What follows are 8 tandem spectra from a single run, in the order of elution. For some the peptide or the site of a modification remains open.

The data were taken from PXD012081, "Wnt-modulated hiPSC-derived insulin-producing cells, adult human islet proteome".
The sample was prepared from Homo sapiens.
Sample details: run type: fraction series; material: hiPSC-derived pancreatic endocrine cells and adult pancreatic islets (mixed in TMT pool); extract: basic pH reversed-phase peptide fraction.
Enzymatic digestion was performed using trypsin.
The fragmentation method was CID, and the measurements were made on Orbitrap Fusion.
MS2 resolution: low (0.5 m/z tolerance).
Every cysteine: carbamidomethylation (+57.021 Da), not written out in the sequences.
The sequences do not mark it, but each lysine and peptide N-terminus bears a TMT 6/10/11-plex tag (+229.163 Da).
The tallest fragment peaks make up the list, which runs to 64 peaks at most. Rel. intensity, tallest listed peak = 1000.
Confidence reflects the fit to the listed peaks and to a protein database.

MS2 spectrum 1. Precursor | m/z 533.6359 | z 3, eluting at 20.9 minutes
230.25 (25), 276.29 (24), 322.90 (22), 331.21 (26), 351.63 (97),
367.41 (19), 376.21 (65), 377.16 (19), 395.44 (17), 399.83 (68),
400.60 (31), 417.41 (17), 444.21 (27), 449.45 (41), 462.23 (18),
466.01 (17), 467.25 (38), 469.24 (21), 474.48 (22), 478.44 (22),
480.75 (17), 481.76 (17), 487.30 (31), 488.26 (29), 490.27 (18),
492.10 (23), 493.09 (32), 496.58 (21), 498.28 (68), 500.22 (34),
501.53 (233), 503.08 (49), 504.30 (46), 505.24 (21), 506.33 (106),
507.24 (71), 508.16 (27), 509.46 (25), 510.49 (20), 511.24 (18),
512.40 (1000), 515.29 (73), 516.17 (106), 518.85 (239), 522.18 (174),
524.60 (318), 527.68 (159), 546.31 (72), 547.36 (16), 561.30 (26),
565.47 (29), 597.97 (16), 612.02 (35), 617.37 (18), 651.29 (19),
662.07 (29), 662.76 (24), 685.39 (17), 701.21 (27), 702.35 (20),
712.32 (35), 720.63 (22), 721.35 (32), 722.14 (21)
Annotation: 487.30 y5 | 506.33 y11^2+ | 351.63 b2^2+ | 518.85 b6-H2O^2+
Match: KDSPPAGSPAGR via the M+1 peak (55%)

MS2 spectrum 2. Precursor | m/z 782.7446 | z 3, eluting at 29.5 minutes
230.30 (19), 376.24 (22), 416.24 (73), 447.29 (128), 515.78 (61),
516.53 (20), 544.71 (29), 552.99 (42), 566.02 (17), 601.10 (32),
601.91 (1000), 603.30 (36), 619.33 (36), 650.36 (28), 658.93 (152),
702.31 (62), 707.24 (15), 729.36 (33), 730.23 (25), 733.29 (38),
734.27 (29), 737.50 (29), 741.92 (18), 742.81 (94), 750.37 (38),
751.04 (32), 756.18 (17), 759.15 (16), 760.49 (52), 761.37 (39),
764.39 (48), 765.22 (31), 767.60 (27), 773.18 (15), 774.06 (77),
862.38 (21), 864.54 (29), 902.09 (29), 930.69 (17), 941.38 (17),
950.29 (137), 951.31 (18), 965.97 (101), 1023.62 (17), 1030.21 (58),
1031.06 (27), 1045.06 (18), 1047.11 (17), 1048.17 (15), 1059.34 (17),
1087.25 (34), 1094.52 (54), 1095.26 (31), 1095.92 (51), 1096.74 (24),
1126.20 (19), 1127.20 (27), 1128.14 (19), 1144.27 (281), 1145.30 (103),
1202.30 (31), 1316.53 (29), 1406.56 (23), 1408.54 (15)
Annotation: 376.24 y1 | 447.29 y2 | 619.33 y4 | 733.29 y5 | 862.38 y6 | 1144.27 y9 | 902.09 y13^2+ | 965.97 y15^2+ | 416.24 b2 | 1087.25 b7 | 1202.30 b8 | 601.91 b8^2+ | 742.81 b11^2+ | 864.54 b13^2+ | 950.29 b15^2+ | 601.10 y4-H2O | 658.93 b9^2+ or y11^2+ | 1145.30 y9 iso1
Match: ADAGKEGN[Deamidated]NPAENGDAK (55%); alternatively ADAGKEGNN[Deamidated]PAENGDAK (20%)
The doubt is over which residue is modified.

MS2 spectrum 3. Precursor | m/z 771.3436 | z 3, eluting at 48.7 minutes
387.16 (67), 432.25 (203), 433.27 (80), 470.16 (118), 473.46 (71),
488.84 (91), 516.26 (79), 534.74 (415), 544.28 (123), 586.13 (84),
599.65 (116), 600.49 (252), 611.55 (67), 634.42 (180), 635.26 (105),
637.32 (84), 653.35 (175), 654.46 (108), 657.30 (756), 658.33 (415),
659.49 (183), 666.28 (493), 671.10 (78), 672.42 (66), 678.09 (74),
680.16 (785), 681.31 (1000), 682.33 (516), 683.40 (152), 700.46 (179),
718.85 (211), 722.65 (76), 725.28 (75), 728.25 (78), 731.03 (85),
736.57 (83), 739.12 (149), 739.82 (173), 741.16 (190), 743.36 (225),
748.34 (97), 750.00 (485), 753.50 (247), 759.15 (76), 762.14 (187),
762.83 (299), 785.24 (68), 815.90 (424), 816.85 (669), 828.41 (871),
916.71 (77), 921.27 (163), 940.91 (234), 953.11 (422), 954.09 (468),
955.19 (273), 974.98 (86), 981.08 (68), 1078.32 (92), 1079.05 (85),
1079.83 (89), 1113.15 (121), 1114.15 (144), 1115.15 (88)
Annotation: 432.25 y3 | 657.30 y5 | 785.24 y6 | 815.90 y13^2+ | 544.28 b3 | 681.31 b4 | 534.74 b7^2+ | 599.65 b8^2+ | 680.16 b9^2+ | 728.25 b10^2+ | 940.91 b14^2+ | 516.26 a3 | 653.35 a4 | 433.27 y3 iso1 | 658.33 y5 iso1 | 682.33 b4 iso1
Match: AWGHPCEMCPAQPQPCR via the M+1 peak (40%); alternatively AWGHPCEMCPAQ[Deamidated]PQPCR (10%)
Deamidation and a 13C precursor both add about 1 Da.

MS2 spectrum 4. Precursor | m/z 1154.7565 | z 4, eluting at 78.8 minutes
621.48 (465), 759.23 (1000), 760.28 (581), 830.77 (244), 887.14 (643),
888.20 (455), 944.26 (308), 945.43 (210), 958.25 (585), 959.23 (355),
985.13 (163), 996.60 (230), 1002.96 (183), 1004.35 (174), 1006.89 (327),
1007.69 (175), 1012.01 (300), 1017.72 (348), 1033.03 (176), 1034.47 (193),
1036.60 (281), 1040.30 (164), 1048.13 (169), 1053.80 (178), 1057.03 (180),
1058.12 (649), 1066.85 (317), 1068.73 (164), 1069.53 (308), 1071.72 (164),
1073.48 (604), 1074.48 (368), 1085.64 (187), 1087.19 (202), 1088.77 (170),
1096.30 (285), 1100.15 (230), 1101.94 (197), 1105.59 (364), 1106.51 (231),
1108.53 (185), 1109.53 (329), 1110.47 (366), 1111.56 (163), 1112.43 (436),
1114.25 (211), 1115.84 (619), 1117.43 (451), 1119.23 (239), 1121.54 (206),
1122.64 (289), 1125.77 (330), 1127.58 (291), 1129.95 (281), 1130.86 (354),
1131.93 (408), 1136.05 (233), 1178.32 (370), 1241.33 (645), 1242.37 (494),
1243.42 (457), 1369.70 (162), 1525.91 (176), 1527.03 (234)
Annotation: none
Match: no peptide assigned

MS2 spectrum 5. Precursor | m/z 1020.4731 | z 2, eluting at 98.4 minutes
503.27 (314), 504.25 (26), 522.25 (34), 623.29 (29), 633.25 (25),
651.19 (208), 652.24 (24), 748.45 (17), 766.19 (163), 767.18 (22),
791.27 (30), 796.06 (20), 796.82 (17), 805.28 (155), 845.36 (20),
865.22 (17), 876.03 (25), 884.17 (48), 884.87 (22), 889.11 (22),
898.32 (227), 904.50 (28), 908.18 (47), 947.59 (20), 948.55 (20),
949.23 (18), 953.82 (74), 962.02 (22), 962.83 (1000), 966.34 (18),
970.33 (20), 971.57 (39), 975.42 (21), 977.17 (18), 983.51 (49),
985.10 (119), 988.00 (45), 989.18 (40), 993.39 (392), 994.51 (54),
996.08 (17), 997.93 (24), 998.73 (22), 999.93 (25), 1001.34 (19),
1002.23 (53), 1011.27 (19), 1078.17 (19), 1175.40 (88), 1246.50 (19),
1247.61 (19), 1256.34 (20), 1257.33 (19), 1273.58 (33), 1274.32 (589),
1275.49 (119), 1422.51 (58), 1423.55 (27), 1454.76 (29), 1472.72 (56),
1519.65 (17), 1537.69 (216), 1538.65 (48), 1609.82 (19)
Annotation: 766.19 y6 | 1537.69 y14 | 503.27 b3 | 1175.40 b10 | 1274.32 b11 | 1472.72 b13 | 805.28 b14^2+ | 898.32 b15^2+ | 962.83 b16^2+ | 651.19 y5-H2O | 1422.51 y13-H2O | 884.17 b7-H2O | 1454.76 b13-H2O | 504.25 b3 iso1 | 652.24 y5-H2O iso1 | 767.18 y6 iso1 | 1275.49 b11 iso1 | 1538.65 y14 iso1
Match: TGDPNMGDSAVPTHWEP (99%)
Matched intensity: 67%
Bonds covered: 7 of 16
Organism: Homo sapiens

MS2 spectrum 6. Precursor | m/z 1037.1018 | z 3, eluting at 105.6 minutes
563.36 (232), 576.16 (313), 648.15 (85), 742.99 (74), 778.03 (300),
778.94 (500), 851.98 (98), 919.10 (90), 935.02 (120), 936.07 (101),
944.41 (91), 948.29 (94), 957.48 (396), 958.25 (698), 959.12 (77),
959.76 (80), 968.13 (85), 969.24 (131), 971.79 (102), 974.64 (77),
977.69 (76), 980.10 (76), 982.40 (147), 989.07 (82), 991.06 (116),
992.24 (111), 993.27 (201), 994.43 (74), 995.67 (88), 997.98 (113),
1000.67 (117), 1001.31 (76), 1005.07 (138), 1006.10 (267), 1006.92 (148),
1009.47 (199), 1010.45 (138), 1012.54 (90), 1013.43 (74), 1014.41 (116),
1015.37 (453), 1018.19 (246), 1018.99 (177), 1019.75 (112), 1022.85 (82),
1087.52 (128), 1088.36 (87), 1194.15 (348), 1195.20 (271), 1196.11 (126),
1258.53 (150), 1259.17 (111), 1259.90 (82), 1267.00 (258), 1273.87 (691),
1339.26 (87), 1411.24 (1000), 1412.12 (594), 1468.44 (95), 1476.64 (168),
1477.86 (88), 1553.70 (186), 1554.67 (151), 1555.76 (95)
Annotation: 563.36 y4 | 1553.70 y12 | 1022.85 y16^2+ | 1267.00 y20^2+ | 576.16 b3 | 851.98 b12^2+ | 958.25 b14^2+ | 1087.52 b16^2+ | 1273.87 b19^2+ | 1411.24 b21^2+ | 1194.15 y19-H2O^2+ or y9 | 1554.67 y12 iso1
Match: ACDQCSLGYRDFPDCVPCDCDLR via the M+1 peak (25%)

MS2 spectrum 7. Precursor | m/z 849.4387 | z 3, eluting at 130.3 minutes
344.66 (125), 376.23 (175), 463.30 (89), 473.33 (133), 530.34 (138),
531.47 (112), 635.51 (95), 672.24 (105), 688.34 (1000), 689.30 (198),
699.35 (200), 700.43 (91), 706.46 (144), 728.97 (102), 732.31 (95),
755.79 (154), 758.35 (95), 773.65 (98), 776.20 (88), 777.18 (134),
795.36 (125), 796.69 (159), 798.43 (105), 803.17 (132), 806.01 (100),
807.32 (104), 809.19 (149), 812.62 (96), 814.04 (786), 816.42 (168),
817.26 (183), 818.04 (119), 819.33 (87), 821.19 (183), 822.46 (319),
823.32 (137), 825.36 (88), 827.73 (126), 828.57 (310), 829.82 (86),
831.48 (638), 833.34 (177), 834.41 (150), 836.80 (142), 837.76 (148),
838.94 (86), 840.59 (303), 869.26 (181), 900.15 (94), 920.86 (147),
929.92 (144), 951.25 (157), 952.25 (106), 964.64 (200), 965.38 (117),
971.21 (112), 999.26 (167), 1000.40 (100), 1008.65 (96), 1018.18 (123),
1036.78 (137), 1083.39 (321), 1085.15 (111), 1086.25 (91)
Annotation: 376.23 y1 | 463.30 y2 | 688.34 y4 | 816.42 y5 | 732.31 y12^2+ | 869.26 b5 | 1083.39 b7 | 822.46 b13^2+ | 929.92 b15^2+ | 798.43 y5-H2O | 706.46 b4 or b11-H2O^2+ | 920.86 y15^2+ or b15-H2O^2+ | 689.30 y4 iso1
Match: SELFYTLN[Deamidated]GSSVDSQPQSK (80%)

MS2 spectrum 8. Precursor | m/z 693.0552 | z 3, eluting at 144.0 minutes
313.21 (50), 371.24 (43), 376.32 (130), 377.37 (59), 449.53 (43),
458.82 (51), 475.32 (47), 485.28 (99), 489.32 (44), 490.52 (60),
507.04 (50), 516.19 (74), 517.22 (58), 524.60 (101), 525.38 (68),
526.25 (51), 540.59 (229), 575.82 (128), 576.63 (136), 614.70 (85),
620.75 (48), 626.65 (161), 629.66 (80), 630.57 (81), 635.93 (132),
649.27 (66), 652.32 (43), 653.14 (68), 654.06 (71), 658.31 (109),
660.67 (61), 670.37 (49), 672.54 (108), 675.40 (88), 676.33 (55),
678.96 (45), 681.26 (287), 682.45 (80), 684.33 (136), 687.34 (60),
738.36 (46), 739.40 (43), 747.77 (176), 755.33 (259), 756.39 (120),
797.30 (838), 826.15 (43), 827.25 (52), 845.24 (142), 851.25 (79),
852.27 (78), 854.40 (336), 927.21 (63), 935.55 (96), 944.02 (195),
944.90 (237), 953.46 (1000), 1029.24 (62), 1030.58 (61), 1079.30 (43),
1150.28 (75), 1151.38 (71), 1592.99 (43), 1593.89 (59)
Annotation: 371.24 y4 | 485.28 y5 | 826.15 y8 | 927.21 y9 | 684.33 b4 | 755.33 b5 | 575.82 b9^2+ | 626.65 b10^2+ | 747.77 b12^2+ | 1592.99 b13 | 797.30 b13^2+ | 854.40 b14^2+ | 953.46 b16^2+ | 845.24 b14-H2O^2+ | 944.02 b16-H2O^2+ | 681.26 y7-NH3 or b11-H2O^2+ | 756.39 b5 iso1
Match: IIEVAPQVATQNVNPTPG (90%)
Matched intensity: 53%
Bonds covered: 8 of 17
Organism: Homo sapiens